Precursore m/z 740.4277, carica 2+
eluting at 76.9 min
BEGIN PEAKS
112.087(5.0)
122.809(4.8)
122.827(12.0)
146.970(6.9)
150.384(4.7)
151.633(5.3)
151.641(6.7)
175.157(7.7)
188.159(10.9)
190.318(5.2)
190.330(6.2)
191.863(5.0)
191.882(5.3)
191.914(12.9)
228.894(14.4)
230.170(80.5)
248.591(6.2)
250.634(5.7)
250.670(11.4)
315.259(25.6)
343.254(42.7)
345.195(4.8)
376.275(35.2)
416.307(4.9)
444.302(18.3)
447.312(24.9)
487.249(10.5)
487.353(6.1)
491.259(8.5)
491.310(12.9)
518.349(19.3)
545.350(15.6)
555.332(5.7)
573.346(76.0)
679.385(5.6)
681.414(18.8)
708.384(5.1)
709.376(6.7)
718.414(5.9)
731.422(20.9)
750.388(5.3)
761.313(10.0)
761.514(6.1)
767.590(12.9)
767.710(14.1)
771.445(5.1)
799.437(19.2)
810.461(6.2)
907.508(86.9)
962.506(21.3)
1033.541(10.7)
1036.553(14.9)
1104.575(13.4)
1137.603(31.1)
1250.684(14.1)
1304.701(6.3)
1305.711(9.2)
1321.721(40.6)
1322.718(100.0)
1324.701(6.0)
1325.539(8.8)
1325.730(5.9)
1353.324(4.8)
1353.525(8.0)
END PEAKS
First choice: (+229.16)-LTEPEYAAK(+229.16) (99%)
Mods: a TMT 6/10/11-plex tag on the N-terminus and a TMT 6/10/11-plex tag on K9 | Formula: C62[13C]8H112N12[15N]2O20 | Calculated monoisotopic mass: 1478.8386 Da | Mass error: +1.5 ppm | Matched intensity: 57% | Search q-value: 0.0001 | Observed mass: 1478.841 Da
Annotated peaks: 376.28 y1+, 447.31 y2+, 518.35 y3+, 681.41 y4+, 810.46 y5+, 907.51 y6+, 1036.55 y7+, 1137.60 y8+, 343.25 b1+, 444.30 b2+, 573.35 b3+, 799.44 b5+, 962.51 b6+, 1033.54 b7+, 1104.58 b8+, 555.33 b3-H2O+, 315.26 a1+, 416.31 a2+, 545.35 a3+, 771.45 a5+, 731.42 precursor-H2O++, 230.17 intact tag

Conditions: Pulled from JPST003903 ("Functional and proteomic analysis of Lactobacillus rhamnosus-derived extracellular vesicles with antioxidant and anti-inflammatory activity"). Material from Lacticaseibacillus rhamnosus was analysed. Conditions of this sample: strain: BS-Pro-8 (KCTC 15876BP); material: bacterial vesicles (extracellular vesicles and cell-derived vesicles, pooled); method: TMT 6-plex, nano-LC C18, Orbitrap Exploris 480; tmt channels: extracellular vesicles and cell-derived vesicles. The proteins underwent trypsin digestion. The spectra were recorded with HCD fragmentation.